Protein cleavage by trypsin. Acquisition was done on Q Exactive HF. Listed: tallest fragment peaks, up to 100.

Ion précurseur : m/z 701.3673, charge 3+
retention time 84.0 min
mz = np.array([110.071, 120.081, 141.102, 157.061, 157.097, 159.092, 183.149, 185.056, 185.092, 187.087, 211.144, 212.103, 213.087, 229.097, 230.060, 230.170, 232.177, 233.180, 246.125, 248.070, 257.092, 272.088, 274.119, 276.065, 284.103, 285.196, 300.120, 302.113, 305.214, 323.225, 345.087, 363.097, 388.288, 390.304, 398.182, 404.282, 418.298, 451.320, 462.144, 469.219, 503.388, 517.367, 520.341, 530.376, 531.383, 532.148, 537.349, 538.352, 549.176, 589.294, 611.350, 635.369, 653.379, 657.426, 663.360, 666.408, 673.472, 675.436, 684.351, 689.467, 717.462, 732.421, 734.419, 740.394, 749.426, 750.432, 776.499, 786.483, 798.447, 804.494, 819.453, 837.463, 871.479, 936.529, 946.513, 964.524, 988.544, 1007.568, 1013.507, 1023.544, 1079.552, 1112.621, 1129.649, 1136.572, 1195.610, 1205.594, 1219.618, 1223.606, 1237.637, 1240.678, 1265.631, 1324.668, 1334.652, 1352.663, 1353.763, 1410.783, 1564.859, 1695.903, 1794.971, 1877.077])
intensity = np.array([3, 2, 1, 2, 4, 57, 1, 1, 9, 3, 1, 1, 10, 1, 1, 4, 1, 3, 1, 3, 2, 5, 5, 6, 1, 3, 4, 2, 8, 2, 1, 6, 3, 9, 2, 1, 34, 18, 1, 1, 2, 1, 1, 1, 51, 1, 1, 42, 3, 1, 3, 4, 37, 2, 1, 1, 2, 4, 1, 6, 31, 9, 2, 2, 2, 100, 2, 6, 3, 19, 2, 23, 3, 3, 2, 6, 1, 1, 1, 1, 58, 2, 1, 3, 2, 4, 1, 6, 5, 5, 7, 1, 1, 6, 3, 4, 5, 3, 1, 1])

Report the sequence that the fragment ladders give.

The precursor is at m/z 701.3673, its charge is 3+, and its neutral mass is 2101.080 Da.

Start at 19.018 (water plus a proton) and follow the y series from the C-terminus:
y1 451.320: +432.302 = K(+304.21)
y2 538.352: +87.032 = S
y3 653.379: +115.027 = D
y4 750.432: +97.053 = P
y5 837.463: +87.031 = S
y6 1023.544: +186.081 = W
Interval from the last y ion to the full peptide (MH+): 1078.54 = an unread stretch

b series from the N-terminal end, starting value H+ (1.007):
b1 418.298: +417.291 = L/I with the terminal +304.21
b2 531.383: +113.085 = L/I
b3 717.462: +186.079 = W
b4 804.494: +87.032 = S
b5 964.524: +160.030 = C(+57.02)
b6 1079.552: +115.028 = D
b7 1265.631: +186.079 = W
b8 1352.663: +87.032 = S

(tmtpro)-IIWSC(cam)DWSPDSK(tmtpro) is the matched peptide, and its calculated mass is 2101.080 Da. Note that the steps do not separate L from I.

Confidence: confident
Peak assignments: int. SP-28 = 157.097, imm(W) = 159.092, int. SP = 185.092, int. PD = 213.087, int. SC(cam)-18 = 230.060, int. WS-28 = 246.125, int. SC(cam) = 248.070, int. WS = 274.119, int. C(cam)D = 276.065, int. SPD = 300.120, int. DW = 302.113, tag ion = 305.214, int. SC(cam)D-18 = 345.087, int. SC(cam)D = 363.097, a1 = 390.304, b1 = 418.298, y1 = 451.320, int. C(cam)DW = 462.144, a2 = 503.388, y2-18 = 520.341, b2 = 531.383, y2 = 538.352, int. WSC(cam)D = 549.176, y3-18 = 635.369, y3 = 653.379, a3 = 689.467, b3 = 717.462, y4-18 = 732.421, y4 = 750.432, a4 = 776.499, b4-18 = 786.483, b4 = 804.494, y5-18 = 819.453, y5 = 837.463, a5 = 936.529, b5-18 = 946.513, b5 = 964.524, y6 = 1023.544, b6 = 1079.552, a7 = 1237.637, b7 = 1265.631, a8 = 1324.668, b8-18 = 1334.652, b8 = 1352.663